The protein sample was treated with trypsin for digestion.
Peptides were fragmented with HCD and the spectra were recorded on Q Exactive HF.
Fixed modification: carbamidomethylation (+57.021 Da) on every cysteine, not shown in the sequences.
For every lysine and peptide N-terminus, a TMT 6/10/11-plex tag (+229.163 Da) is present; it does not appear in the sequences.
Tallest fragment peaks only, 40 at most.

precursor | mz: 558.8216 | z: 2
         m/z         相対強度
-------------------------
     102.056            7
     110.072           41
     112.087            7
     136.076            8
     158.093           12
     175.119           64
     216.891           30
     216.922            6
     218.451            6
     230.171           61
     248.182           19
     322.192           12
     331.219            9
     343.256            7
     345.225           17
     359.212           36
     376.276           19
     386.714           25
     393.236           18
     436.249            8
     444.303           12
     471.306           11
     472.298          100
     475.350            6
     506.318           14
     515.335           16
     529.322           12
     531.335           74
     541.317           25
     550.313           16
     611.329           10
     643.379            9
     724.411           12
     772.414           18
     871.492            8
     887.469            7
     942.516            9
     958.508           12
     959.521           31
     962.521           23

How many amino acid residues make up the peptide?
7 residues long.

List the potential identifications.
YLHEVAR
Confidence: 0.98

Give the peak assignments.
y1+ = 175.119, whole tag = 230.171, imm(H) = 110.072, b4++ = 386.714, b4+ = 772.414, b1+ = 393.236, y3+ = 345.225, precursor-NH3++ = 550.313, b2+ = 506.318, y6+ = 724.411, y1-NH3+ = 158.093, y5+ = 611.329, b6+ = 942.516, b3+ = 643.379, b5+ = 871.492, b5++ = 436.249, imm(Y) = 136.076, imm(R-NH3) = 112.087, imm(E) = 102.056

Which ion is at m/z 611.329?
Peak m/z 611.329 -> y5+: the last 5 residues (HEVAR), charge 1+.

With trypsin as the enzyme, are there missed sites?
Zero missed sites.

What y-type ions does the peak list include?
y1, y3, y5 and y6.